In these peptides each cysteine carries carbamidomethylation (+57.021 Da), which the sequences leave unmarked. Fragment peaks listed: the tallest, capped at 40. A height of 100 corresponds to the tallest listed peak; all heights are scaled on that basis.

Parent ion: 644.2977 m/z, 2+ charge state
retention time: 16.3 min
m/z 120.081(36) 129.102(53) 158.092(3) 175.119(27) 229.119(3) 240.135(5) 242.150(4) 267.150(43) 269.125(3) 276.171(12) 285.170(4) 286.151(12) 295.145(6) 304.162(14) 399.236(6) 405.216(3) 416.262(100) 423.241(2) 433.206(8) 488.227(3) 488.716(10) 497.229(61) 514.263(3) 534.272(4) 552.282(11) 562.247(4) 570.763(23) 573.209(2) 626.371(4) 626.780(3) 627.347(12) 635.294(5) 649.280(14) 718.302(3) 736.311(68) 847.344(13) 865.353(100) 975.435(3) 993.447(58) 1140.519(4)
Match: FFKESSEEER
Conf.: very strong
Could also be: none in contention
PTMs: none; Elemental formula: C56H82N14O21; Theoretical neutral mass: 1286.5779 Da; Precursor error: +2.3 ppm; Matched intensity: 73%
Annotation: 120.081 [imm(F)], 158.092 [y1-NH3], 175.119 [y1], 267.150 [a2], 276.171 [internal FK], 286.151 [y2-H2O], 295.145 [b2], 304.162 [y2], 405.216 [internal FKE], 423.241 [b3], 433.206 [y3], 488.227 [y8-H2O 2+], 488.716 [y8-NH3 2+], 497.229 [y8 2+], 534.272 [b4-H2O], 552.282 [b4], 562.247 [y4], 570.763 [y9 2+], 635.294 [precursor-H2O 2+], 649.280 [y5], 718.302 [y6-H2O], 736.311 [y6], 847.344 [y7-H2O], 865.353 [y7], 975.435 [y8-H2O], 993.447 [y8], 1140.519 [y9]

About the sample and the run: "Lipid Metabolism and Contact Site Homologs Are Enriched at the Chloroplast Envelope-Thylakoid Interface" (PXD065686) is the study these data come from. The sample under study is from Lathyrus oleraceus. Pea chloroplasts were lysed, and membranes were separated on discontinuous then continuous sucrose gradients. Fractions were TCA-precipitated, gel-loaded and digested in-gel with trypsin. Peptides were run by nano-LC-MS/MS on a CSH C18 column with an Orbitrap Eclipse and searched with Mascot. Recorded for this sample: material: chloroplast membrane fraction; extract: sucrose gradient membrane fraction, in-gel tryptic digest. Cleaved with trypsin. Mass spectrometer: Orbitrap Eclipse.